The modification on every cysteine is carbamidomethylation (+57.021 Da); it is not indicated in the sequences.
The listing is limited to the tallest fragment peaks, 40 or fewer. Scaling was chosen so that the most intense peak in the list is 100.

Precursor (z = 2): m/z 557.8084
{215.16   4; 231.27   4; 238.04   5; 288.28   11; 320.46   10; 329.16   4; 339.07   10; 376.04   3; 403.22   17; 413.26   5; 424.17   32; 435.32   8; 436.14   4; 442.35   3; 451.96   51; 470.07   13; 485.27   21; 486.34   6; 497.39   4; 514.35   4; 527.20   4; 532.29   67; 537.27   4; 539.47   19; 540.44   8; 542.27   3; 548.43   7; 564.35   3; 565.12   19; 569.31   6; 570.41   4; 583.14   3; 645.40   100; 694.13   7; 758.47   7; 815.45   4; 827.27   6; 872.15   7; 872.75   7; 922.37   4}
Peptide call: ELGGIIEDLR - confident, 99%
Modifications: none | Mass error: -0.7 ppm | Backbone bonds with an ion: 6 of 9 | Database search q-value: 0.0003 | Organism: Oryza sativa | Residues whose order the peaks leave open: E1-G3, L9-R10
Ion assignments:
a2	215.16
y2	288.28
a4	329.16
b4-H2O	339.07
y3	403.22
a5	442.35
b5	470.07
y4-H2O	514.35
y4	532.29
y5	645.40
y6	758.47
y7	815.45
b8	827.27
b9-H2O	922.37

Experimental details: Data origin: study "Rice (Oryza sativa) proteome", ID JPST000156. Sample organism: Oryza sativa. The sample: material: undifferentiated cultured cells; extract: tryptic digest; fraction: IEF fraction 1. The proteins had been digested by trypsin. Note that the instrument was LTQ Orbitrap. The fragment scans are low resolution (about ±0.5 m/z).